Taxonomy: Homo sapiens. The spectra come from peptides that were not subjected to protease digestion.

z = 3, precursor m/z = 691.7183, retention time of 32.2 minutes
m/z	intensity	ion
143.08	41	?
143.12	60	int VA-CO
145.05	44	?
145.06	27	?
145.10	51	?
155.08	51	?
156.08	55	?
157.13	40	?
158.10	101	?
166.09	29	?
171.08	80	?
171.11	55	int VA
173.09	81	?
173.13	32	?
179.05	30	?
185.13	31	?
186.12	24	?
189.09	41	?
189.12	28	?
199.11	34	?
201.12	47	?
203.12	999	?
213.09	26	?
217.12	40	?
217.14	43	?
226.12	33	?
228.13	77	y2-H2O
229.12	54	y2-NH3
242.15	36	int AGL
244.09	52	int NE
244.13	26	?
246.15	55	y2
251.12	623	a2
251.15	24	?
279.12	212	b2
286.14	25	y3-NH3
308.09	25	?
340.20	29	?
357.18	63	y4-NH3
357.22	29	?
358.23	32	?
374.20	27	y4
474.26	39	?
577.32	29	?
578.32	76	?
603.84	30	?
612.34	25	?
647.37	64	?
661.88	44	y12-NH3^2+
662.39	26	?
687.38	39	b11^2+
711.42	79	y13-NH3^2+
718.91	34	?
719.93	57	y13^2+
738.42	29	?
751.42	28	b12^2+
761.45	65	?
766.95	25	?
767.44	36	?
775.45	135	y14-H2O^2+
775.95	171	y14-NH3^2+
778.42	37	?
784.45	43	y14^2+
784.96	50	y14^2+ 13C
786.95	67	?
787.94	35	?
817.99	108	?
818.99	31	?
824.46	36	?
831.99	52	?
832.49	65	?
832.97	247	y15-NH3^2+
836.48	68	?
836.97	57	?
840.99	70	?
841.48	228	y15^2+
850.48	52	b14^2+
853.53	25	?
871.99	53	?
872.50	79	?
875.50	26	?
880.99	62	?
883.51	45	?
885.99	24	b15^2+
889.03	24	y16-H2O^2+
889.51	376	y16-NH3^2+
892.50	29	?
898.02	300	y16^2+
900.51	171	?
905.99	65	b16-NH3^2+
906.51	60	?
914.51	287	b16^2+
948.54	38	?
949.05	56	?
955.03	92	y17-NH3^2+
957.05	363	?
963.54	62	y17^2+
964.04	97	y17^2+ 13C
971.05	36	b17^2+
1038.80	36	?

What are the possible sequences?
FMLNEVKRAQRQVVAGLN (99%)

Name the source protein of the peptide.
Kininogen-1 (KNG1, P01042), residues 177 to 194.

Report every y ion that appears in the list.
y2, y4, y13, y14, y15, y16 and y17.